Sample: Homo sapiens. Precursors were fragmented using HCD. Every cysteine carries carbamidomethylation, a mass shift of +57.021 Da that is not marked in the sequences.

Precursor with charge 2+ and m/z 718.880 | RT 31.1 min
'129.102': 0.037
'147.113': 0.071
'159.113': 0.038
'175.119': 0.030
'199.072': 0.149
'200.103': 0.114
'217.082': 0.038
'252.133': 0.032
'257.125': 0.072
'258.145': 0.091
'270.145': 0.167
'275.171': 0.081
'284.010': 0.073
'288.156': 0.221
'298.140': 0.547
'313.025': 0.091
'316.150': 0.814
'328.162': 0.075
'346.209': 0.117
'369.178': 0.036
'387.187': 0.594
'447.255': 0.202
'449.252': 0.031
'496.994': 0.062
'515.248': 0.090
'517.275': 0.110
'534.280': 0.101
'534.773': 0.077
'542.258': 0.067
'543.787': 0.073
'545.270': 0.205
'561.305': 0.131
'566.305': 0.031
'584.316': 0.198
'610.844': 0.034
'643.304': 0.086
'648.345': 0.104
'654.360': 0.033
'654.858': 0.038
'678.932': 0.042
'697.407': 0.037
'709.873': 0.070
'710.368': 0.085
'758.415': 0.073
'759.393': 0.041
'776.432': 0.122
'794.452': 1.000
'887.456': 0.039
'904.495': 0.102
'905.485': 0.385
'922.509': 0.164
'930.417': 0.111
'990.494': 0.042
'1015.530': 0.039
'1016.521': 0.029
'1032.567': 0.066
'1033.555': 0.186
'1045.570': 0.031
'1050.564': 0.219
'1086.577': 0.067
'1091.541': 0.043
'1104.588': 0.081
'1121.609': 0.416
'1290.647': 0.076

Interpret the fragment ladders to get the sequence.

The precursor m/z of 718.880 at charge 2+ translates to a neutral mass of 1435.745 Da.

Reading the y ions from the C-terminus, with water plus a proton (19.018) as the start:
y1 147.113: +128.095 = K
y2 275.171: +128.058 = Q
y3 346.209: +71.038 = A
y4 447.255: +101.046 = T
y5 584.316: +137.061 = H
y6 697.407: +113.091 = L/I
y7 794.452: +97.045 = P
y8 922.509: +128.057 = Q
y9 1050.564: +128.055 = Q
y10 1121.609: +71.045 = A
What is left from the last y ion to MH+: 315.14 = a stretch that the mass alone does not identify

Stepping through the b ions from the N-terminus, beginning from a proton (1.007):
b2 217.082: +216.075 = maybe D + T, or E + S; order not shown
b3 316.150: +99.068 = V
b4 387.187: +71.037 = A
b5 515.248: +128.061 = Q
b6 643.304: +128.056 = Q
b? 990.494: +347.190 = a stretch that the mass alone does not identify
b? 1091.541: +101.047 = T
b? 1290.647: +199.106 = maybe A + Q; order not shown
From the final b ion to the whole peptide (MH+ minus water): 128.10 = K

The steps fix [216.075 Da]VAQQPLHTAQK, where a mass stands for residues that they leave open. Leu and Ile weigh the same, so both are written L.

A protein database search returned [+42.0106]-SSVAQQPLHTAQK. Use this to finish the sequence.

[+42.0106]-SS accounts for the 216.075 gap (calc. 216.075).
The whole peptide comes to 1435.742 Da, against 1435.745 measured.

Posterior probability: 99%
Explained peaks: y1-H2O = 129.102, y1 = 147.113, b2-H2O = 199.072, int AQ = 200.103, b2 = 217.082, int QQ = 257.125, y2-NH3 = 258.145, y2 = 275.171, a3 = 288.156, b3-H2O = 298.140, b3 = 316.150, int AQQ = 328.162, y3 = 346.209, b4-H2O = 369.178, b4 = 387.187, y4 = 447.255, int PLHT = 449.252, b5 = 515.248, y9-NH3++ = 517.275, y10++ = 561.305, y5-H2O = 566.305, y5 = 584.316, y11++ = 610.844, b6 = 643.304, int PLHTAQ = 648.345, y12++ = 654.360, y12++ isotope = 654.858, y6 = 697.407, precursor-H2O++ = 709.873, precursor-NH3++ = 710.368, y7-H2O = 776.432, y7 = 794.452, y8-H2O = 904.495, y8-NH3 = 905.485, y8 = 922.509, b9 = 990.494, y9-H2O = 1032.567, y9-NH3 = 1033.555, y9 = 1050.564, b10 = 1091.541, y10-NH3 = 1104.588, y10 = 1121.609, b12 = 1290.647